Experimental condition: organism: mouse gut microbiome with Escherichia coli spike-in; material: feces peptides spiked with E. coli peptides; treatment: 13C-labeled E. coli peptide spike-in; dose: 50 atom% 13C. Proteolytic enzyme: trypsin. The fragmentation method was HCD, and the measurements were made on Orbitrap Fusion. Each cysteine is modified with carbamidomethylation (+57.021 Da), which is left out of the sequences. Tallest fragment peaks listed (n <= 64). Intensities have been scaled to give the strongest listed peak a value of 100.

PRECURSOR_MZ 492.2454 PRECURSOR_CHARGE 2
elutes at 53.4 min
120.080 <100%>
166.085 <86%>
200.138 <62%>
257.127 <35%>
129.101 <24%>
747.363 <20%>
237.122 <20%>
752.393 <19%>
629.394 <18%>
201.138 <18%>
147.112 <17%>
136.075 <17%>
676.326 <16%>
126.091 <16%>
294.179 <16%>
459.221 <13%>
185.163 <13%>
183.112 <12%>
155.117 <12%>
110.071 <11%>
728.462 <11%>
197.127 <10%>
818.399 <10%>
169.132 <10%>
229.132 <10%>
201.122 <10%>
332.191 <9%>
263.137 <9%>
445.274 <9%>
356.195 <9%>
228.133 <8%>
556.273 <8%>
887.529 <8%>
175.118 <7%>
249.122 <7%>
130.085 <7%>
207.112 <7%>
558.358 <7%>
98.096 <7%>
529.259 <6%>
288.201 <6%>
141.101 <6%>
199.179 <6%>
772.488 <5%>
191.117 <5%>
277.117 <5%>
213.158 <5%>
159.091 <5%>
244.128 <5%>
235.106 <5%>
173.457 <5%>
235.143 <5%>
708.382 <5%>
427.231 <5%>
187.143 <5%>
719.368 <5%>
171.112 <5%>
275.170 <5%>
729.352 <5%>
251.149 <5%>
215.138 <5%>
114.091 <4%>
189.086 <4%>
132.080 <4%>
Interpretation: KDDLGFAAF - 99%
Modifications: none
Bond coverage: 5 of 8
Measured neutral mass: 982.476 Da
Residues the ladder does not order: K1-D2, D3-G5
Fragment annotation:
120.080 <100%> imm F
166.085 <86%> y1
200.138 <62%> unassigned
257.127 <35%> unassigned
129.101 <24%> unassigned
747.363 <20%> b7
237.122 <20%> y2
752.393 <19%> unassigned
629.394 <18%> unassigned
201.138 <18%> unassigned
147.112 <17%> unassigned
136.075 <17%> unassigned
676.326 <16%> b6
126.091 <16%> unassigned
294.179 <16%> unassigned
459.221 <13%> unassigned
185.163 <13%> unassigned
183.112 <12%> unassigned
155.117 <12%> unassigned
110.071 <11%> unassigned
728.462 <11%> unassigned
197.127 <10%> unassigned
818.399 <10%> b8
169.132 <10%> unassigned
229.132 <10%> unassigned
201.122 <10%> unassigned
332.191 <9%> unassigned
263.137 <9%> unassigned
445.274 <9%> unassigned
356.195 <9%> unassigned
228.133 <8%> unassigned
556.273 <8%> unassigned
887.529 <8%> unassigned
175.118 <7%> unassigned
249.122 <7%> unassigned
130.085 <7%> unassigned
207.112 <7%> unassigned
558.358 <7%> unassigned
98.096 <7%> unassigned
529.259 <6%> b5
288.201 <6%> unassigned
141.101 <6%> unassigned
199.179 <6%> unassigned
772.488 <5%> unassigned
191.117 <5%> unassigned
277.117 <5%> unassigned
213.158 <5%> unassigned
159.091 <5%> unassigned
244.128 <5%> b2
235.106 <5%> unassigned
173.457 <5%> unassigned
235.143 <5%> unassigned
708.382 <5%> unassigned
427.231 <5%> unassigned
187.143 <5%> unassigned
719.368 <5%> a7
171.112 <5%> unassigned
275.170 <5%> unassigned
729.352 <5%> b7-H2O
251.149 <5%> unassigned
215.138 <5%> unassigned
114.091 <4%> unassigned
189.086 <4%> unassigned
132.080 <4%> unassigned